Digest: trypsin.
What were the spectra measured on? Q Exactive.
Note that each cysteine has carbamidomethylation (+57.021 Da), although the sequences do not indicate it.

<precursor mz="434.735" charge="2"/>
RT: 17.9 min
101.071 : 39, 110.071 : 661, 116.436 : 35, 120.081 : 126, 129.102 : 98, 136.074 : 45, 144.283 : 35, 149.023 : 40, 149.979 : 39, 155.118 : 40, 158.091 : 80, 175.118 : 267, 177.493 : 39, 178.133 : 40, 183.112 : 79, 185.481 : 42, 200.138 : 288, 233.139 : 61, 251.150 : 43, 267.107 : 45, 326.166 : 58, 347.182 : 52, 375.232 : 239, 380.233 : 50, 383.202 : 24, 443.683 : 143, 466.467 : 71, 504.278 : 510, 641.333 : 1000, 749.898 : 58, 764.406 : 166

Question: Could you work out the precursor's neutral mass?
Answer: 867.455 Da, the result of (m/z minus 1.00728) times 2.

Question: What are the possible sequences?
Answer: NLHETVR [0.95]

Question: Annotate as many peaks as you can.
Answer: 641.333 -> y5, 110.071 -> imm. H, 504.278 -> y4, 200.138 -> a2, 175.118 -> y1, 375.232 -> y3, 158.091 -> y1-17, 347.182 -> b3-18, 267.107 -> internal-HE, 251.150 -> internal-LH